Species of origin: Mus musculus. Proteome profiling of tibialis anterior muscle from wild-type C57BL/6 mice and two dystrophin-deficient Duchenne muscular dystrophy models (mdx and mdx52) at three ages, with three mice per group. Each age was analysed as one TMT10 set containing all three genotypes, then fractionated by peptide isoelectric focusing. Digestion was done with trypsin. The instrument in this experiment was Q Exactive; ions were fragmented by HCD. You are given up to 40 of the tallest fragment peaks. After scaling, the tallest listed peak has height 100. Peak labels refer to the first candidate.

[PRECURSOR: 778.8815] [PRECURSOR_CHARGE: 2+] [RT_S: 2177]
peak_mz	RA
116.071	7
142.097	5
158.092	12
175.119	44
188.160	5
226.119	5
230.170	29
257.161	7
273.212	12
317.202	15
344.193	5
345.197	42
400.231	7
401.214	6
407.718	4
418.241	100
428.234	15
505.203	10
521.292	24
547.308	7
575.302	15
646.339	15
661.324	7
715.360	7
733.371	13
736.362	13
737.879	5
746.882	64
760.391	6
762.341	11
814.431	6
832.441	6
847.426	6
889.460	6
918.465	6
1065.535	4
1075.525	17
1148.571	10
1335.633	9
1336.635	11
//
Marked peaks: y1+ +R (175.119), y4+ +GSV (418.241), y7+ +GAD (661.324), y8+ +V (760.391), y9+ +S (847.426), y10+ +A (918.465), y11+ +F (1065.535), b1+ +(+229.16)-D (345.197), y1-NH3+ (158.092), y2-NH3+ (257.161), y3-NH3+ (344.193), y4-H2O+ (400.231), y4-NH3+ (401.214), y12-CH4SO+ (1148.571), b2-CH4SO+ (428.234), b3-CH4SO+ (575.302), b4-CH4SO+ (646.339), b5-CH4SO+ (733.371), b6-CH4SO+ (832.441), b7-CH4SO+ (889.460), b9-CH4SO+ (1075.525), a1+ (317.202), p-CH4SO++ (746.882), cleaved tag (230.170)
Putative peptide: (+229.16)-DM(+15.99)FASVGADGSVR, 99%
Modifications: a TMT 6/10/11-plex tag on the N-terminus and oxidation on M2
Precursor mass error: -1.2 ppm
Backbone bonds with an ion: 8 of 12
Source protein: DDB1- and CUL4-associated factor 7 (Dcaf7, P61963)
Location: 190-202
Observed mass: 1555.748 Da